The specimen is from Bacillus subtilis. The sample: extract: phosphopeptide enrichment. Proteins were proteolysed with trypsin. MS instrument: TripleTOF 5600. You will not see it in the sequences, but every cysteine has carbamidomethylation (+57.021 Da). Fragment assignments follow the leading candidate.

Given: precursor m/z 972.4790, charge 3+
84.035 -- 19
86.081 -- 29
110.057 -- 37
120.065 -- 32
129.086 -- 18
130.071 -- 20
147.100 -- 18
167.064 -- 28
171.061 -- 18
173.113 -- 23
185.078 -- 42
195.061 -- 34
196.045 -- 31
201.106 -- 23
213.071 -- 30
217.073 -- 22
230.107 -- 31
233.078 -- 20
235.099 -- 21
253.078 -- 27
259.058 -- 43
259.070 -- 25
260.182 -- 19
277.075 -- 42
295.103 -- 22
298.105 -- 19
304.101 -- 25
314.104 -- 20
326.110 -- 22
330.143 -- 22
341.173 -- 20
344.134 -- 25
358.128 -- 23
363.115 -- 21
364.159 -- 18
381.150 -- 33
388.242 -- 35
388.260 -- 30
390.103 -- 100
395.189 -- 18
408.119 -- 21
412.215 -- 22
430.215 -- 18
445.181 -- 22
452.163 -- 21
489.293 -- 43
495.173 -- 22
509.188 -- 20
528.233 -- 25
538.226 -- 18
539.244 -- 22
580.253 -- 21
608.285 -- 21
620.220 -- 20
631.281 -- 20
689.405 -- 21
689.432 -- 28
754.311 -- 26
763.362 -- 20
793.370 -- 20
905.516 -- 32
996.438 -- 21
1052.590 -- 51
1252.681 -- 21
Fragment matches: y4 (388.260), y5 +T (489.293), y7 +SL (689.432), y12 (1252.681), b3 +EM[Oxidation]M (408.119), b2-H2O (259.070)
Best hit: EM[Oxidation]MFTSNQAHDQNITVFSESLTGAIK
Match confidence: 35%
Alternatives: EMM[Oxidation]FTSNQAHDQNITVFSESLTGAIK (25%)
The site of the modification is ambiguous.